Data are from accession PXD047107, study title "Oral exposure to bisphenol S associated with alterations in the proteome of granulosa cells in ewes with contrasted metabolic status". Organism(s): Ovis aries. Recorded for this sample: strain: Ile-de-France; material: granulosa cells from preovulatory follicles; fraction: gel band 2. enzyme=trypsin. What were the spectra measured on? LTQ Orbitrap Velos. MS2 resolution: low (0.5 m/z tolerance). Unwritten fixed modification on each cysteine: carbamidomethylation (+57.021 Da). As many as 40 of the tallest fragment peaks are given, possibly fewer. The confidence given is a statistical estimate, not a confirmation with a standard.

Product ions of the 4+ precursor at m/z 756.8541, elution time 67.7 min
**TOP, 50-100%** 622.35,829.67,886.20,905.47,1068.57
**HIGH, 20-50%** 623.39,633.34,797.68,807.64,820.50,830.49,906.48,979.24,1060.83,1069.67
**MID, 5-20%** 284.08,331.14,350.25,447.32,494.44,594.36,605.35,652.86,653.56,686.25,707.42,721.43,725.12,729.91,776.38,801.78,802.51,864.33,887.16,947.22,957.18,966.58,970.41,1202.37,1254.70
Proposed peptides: unknown
Neutral mass: 3023.387 Da